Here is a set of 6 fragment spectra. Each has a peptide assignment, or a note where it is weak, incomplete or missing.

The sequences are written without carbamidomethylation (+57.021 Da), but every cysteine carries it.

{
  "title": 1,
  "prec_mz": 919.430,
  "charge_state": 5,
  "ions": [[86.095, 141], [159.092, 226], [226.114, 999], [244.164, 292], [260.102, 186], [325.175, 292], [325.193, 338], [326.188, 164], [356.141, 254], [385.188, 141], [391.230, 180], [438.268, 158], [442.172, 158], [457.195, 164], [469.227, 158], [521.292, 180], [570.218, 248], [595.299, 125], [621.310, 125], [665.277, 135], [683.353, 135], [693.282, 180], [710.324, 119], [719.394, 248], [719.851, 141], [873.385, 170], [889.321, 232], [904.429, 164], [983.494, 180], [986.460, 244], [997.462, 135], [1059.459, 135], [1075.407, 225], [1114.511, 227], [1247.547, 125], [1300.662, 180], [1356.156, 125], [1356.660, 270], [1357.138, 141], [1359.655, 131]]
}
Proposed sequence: EAMQQADDWLGVPQVITPEEIIHPDVDEHSVMTYLSQFPK (60%) / anything else (40%)
Annotation: 244.164 -> y2, 391.230 -> y3, 719.394 -> y6, 983.494 -> y8, 1300.662 -> y11, 1356.156 -> y23^2, 904.429 -> y23^3, 889.321 -> b8, 1075.407 -> b9, 442.172 -> b4-18, 570.218 -> b5-18, 356.141 -> internal PEE, 438.268 -> internal PQVI, 469.227 -> internal PEEI, 693.282 -> internal PDVDEH, 86.095 -> imm. L/I, 159.092 -> imm. W, 1356.660 -> y23^2+i

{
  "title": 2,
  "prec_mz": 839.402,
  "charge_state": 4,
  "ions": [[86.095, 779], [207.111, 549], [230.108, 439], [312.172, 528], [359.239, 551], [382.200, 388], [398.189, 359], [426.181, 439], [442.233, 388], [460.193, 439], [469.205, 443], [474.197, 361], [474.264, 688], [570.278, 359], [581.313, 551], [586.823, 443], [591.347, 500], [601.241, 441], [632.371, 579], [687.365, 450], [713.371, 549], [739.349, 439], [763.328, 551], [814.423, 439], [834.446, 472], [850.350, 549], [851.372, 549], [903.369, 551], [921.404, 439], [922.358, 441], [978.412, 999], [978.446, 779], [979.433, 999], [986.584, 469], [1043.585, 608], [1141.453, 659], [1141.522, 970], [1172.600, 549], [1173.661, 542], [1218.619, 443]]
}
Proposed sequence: VLGAHILGPGAGEMVNEAALALEYGASCEDIAR (90%)
Formula: C144H232N40O48S2
Theoretical neutral mass: 3353.6384 Da
Matched intensity: 28%
Bond coverage: 8 of 32
Annotation: 359.239 -> y3, 474.264 -> y4, 763.328 -> y6, 921.404 -> y8, 978.446 -> y9, 986.584 -> b11, 1043.585 -> b12, 586.823 -> b13^2, 814.423 -> b17-18^2, 474.197 -> internal EMVN, 86.095 -> imm. L/I

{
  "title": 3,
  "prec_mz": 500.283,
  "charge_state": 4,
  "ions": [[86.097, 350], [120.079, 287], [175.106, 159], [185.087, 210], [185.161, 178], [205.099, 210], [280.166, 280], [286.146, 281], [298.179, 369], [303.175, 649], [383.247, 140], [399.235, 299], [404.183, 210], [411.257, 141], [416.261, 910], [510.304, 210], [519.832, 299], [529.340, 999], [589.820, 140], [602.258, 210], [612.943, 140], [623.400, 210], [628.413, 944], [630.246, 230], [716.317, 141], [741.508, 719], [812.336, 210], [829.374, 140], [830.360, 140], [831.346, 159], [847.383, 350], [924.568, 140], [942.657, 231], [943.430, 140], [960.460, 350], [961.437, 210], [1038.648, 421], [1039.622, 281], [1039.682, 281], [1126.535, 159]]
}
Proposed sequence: FGAQNESLLPSILVLLQR (90%)
Formula: C91H152N24O26
Theoretical neutral mass: 1997.1310 Da
Matched intensity: 69%
Bond coverage: 9 of 17
Annotation: 303.175 -> y2, 416.261 -> y3, 529.340 -> y4, 628.413 -> y5, 741.508 -> y6, 1038.648 -> y9, 519.832 -> y9^2, 205.099 -> b2, 404.183 -> b4, 847.383 -> b8, 960.460 -> b9, 286.146 -> y2-17, 399.235 -> y3-17, 924.568 -> y8-17, 630.246 -> b6-17, 829.374 -> b8-18, 830.360 -> b8-17, 943.430 -> b9-17, 1126.535 -> b11-18, 411.257 -> internal SLLP, 86.097 -> imm. L/I, 120.079 -> imm. F

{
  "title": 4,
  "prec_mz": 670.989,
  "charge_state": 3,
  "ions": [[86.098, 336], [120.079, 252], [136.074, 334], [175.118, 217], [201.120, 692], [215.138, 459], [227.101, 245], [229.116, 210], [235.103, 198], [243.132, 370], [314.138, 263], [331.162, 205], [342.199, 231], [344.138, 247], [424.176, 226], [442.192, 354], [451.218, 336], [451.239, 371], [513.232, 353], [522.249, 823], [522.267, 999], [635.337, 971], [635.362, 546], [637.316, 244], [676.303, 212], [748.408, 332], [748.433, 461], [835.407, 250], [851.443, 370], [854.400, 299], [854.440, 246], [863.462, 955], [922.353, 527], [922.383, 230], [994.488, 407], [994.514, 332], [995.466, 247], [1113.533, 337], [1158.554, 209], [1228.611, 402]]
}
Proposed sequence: ELVPESQAYMDLLAFER (99%)
Formula: C90H139N21O29S
Theoretical neutral mass: 2009.9768 Da
Matched intensity: 51%
Bond coverage: 10 of 16
Annotation: 175.118 -> y1, 522.267 -> y4, 635.362 -> y5, 748.433 -> y6, 863.462 -> y7, 994.514 -> y8, 1228.611 -> y10, 835.407 -> y14^2, 243.132 -> b2, 342.199 -> b3, 854.440 -> b8, 637.316 -> b6-18, 215.138 -> a2, 227.101 -> internal PE, 229.116 -> internal DL, 442.192 -> internal PESQ, 513.232 -> internal PESQA, 86.098 -> imm. L/I, 120.079 -> imm. F, 136.074 -> imm. Y

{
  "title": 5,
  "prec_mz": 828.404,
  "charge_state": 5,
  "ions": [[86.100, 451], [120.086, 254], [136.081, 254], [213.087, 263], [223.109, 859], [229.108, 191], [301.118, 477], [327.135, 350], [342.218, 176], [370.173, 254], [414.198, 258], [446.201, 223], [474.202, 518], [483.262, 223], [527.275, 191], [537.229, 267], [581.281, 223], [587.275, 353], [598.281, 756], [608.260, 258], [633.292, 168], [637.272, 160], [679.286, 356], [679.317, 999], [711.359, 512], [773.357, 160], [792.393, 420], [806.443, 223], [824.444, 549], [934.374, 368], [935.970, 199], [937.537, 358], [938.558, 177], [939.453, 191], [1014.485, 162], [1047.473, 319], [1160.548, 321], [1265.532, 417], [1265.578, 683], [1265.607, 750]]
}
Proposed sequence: SYPGSQLDILIDQGKDDQFLLDGQLLPDNFIAACTEK (60%) / anything else (40%)
Annotation: 537.229 -> y4, 608.260 -> y5, 679.317 -> y6, 792.393 -> y7, 939.453 -> y8, 1265.578 -> y11, 633.292 -> y11^2, 474.202 -> b5-18, 223.109 -> a2, 370.173 -> internal PGSQ, 414.198 -> internal IDQG, 598.281 -> internal PGSQLD

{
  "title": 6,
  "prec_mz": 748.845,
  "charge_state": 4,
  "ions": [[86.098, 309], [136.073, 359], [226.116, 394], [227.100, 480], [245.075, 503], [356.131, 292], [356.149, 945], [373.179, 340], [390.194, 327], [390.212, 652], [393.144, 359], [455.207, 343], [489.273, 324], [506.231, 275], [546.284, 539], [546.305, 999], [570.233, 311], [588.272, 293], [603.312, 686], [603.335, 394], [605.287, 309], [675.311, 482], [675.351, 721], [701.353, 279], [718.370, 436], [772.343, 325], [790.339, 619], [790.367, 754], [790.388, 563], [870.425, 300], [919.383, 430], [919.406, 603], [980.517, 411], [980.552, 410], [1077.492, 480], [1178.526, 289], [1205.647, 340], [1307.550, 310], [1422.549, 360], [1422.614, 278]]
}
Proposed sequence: VLDNYLTSPLPEEVDETSAEDEGVSQR (90%)
Formula: C126H198N32O52
Theoretical neutral mass: 2991.3833 Da
Matched intensity: 49%
Bond coverage: 12 of 26
Annotation: 390.212 -> y3, 489.273 -> y4, 546.305 -> y5, 675.351 -> y6, 790.367 -> y7, 919.406 -> y8, 1077.492 -> y10, 1178.526 -> y11, 1307.550 -> y12, 1422.614 -> y13, 605.287 -> b5, 718.370 -> b6, 373.179 -> y3-17, 588.272 -> b5-17, 701.353 -> b6-17, 227.100 -> internal PE, 245.075 -> internal DE, 86.098 -> imm. L/I, 136.073 -> imm. Y

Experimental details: Organism(s): Homo sapiens. Digested with trypsin. Spectra were acquired on TripleTOF 5600.